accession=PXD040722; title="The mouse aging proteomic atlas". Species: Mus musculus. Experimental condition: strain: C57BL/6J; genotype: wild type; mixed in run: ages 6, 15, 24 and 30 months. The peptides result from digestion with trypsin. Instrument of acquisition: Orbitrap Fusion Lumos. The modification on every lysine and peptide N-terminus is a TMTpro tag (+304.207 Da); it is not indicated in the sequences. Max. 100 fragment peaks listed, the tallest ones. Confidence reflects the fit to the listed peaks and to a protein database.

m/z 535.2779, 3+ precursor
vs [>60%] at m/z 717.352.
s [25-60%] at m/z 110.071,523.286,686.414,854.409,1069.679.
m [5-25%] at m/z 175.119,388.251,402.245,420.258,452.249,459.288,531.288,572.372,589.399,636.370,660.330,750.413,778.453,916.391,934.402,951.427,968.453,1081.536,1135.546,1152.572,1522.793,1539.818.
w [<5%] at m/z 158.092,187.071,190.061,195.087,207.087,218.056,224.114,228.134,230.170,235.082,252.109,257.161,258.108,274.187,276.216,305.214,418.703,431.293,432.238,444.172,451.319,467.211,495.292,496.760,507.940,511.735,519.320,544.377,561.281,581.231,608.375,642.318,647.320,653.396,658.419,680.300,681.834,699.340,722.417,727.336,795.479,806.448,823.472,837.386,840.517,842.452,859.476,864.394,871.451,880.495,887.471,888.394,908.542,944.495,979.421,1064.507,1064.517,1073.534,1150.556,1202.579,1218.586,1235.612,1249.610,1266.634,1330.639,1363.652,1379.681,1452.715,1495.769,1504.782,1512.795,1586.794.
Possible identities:
1. M[Oxidation]ALNHGEEQVR (99%)
Mods: oxidation on M1
Precursor mass error: +0.6 ppm
Intensity explained: 68%
Bond coverage: 10 of 10
Protein: Bisphosphoglycerate mutase (Bpgm, P15327)
Peaks accounted for:
| m/z | ion |
|---|---|
| 175.119 | y(1) |
| 274.187 | y(2) |
| 402.245 | y(3) |
| 531.288 | y(4) |
| 660.330 | y(5) |
| 717.352 | y(6) |
| 854.409 | y(7) |
| 968.453 | y(8) |
| 1081.536 | y(9) |
| 1152.572 | y(10) |
| 452.249 | b(1) |
| 523.286 | b(2) |
| 636.370 | b(3) |
| 750.413 | b(4) |
| 887.471 | b(5) |
| 944.495 | b(6) |
| 1073.534 | b(7) |
| 1202.579 | b(8) |
| 1330.639 | b(9) |
| 158.092 | y(1)-NH3 |
| 257.161 | y(2)-NH3 |
| 642.318 | y(5)-H2O |
| 699.340 | y(6)-H2O |
| 837.386 | y(7)-NH3 |
| 418.703 | y(7)-H2O 2+ |
| 951.427 | y(8)-NH3 |
| 1064.517 | y(9)-NH3 |
| 1135.546 | y(10)-NH3 |
| 459.288 | b(2)-CH4SO |
| 572.372 | b(3)-CH4SO |
| 686.414 | b(4)-CH4SO |
| 823.472 | b(5)-CH4SO |
| 880.495 | b(6)-CH4SO |
| 1266.634 | b(9)-CH4SO |
| 495.292 | a(2) |
| 608.375 | a(3) |
| 722.417 | a(4) |
| 859.476 | a(5) |
| 187.071 | internal GE |
| 195.087 | internal HG |
| 224.114 | internal NH-CO |
| 228.134 | internal LN |
| 252.109 | internal NH |
| 258.108 | internal EQ |
| 444.172 | internal GEEQ |
| 110.071 | H immonium |
| 305.214 | intact tag |